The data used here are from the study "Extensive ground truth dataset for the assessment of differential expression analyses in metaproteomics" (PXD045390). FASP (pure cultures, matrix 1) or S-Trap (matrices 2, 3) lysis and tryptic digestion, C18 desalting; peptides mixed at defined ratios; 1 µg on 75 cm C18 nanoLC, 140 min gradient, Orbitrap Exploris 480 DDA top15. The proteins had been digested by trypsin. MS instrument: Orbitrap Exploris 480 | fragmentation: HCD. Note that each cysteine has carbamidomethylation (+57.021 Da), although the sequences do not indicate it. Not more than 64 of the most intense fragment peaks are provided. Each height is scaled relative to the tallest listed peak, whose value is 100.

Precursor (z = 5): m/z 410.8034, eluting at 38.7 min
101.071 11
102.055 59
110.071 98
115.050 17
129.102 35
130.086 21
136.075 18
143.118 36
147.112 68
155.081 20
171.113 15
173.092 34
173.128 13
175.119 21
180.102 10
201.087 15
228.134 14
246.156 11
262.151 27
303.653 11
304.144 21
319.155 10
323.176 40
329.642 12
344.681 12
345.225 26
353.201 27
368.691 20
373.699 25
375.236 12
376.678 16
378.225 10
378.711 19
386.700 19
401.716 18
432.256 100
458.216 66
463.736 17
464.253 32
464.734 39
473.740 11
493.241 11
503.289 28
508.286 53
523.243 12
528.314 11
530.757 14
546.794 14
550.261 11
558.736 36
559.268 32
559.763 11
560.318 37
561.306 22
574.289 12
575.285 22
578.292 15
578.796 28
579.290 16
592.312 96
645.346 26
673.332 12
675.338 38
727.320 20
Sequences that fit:
1. NTVHVGHSTGGGEATHYVAR 0.99
Modified residues: none
Formula: C86H132N30O29
Matched intensity: 29%
Bonds covered: 9 of 19
Neutral mass: 2048.981 Da
Residues whose order the peaks leave open: N1-T9, E13-A14
Matched peaks:
- 102.055: imm. E
- 110.071: imm. H
- 136.075: imm. Y
- 175.119: y1
- 246.156: y2
- 323.176: y5^2
- 345.225: y3
- 373.699: y6^2
- 464.734: y8-18^2
- 473.740: y8^2
- 493.241: y9-18^2
- 508.286: y4
- 530.757: y10^2
- 550.261: y11-18^2
- 559.268: y11^2
- 645.346: y5